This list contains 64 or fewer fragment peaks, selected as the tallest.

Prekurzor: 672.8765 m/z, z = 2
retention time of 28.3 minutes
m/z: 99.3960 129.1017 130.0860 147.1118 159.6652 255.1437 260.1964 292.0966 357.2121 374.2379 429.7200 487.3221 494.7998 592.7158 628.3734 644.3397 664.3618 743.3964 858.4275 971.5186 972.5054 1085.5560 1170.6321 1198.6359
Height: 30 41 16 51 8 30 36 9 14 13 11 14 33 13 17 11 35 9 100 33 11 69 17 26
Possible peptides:
* RLAESSVDLNLK (firm, 99%)
Mods: none
Molecular formula: C57H101N17O20
Precursor mass error: -1.8 ppm
Matched intensity: 77%
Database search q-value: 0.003
Protein: Ubiquitin-like modifier-activating enzyme ATG7 (LOC108704011, A0A8J1MYJ6)
Protein's organism: Xenopus laevis
Measured neutral mass: 1343.738 Da
Residues the ladder does not order: R1-S6
Assigned peaks: y1-H2O (129.1017); y1-NH3 (130.0860); y1 (147.1118); y2 (260.1964); y3-NH3 (357.2121); y3 (374.2379); b8^2 (429.7200); y4 (487.3221); b6 (644.3397); prec-NH3^2 (664.3618); b7 (743.3964); b8 (858.4275); b9 (971.5186); b10 (1085.5560); y11-H2O (1170.6321); b11 (1198.6359)

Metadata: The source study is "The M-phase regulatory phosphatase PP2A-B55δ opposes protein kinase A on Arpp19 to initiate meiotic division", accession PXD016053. Sample: Xenopus laevis. The proteins underwent trypsin digestion. The experiment used Q Exactive Plus as its mass spectrometer.